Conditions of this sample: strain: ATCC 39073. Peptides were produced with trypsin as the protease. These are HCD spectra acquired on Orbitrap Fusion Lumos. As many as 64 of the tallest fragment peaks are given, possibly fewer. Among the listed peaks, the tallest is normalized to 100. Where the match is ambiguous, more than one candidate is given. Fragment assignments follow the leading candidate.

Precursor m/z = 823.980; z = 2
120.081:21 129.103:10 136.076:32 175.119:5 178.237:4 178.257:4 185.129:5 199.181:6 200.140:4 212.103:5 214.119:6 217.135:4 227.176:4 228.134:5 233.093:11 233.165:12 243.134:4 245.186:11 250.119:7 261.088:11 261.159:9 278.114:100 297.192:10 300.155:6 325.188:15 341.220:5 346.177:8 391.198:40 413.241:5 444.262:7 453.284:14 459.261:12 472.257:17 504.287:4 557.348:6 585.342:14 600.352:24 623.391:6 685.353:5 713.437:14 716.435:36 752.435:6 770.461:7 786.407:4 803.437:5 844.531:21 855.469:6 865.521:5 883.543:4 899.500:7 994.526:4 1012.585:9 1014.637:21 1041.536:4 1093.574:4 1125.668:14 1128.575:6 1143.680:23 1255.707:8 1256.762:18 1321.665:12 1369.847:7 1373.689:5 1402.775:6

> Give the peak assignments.
245.186 y2 +LL, 716.435 y7, 844.531 y8 +K, 1014.637 y10 +GI, 1143.680 y11 +E, 1256.762 y12 +L, 1369.847 y13 +L, 278.114 b2 +YN, 391.198 b3 +L, 504.287 b4 +L, 803.437 b7 +EGI, 1255.707 b12, 1402.775 b13 +F, 227.176 y2-H2O, 1125.668 y11-H2O, 261.088 b2-NH3, 786.407 b7-NH3, 250.119 a2, 200.140 int NL-CO, 212.103 int PGG, 228.134 int NL, 233.165 int IF-CO, 243.134 int LE, 261.159 int IF, 300.155 int LEG, 325.188 int PGGI, 341.220 int NLL, 413.241 int LLEG, 472.257 int PGGIF, 585.342 int PGGIFL, 120.081 F immonium, 136.076 Y immonium

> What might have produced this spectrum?
YNLLEGIKPGGIFLL
How sure: 99%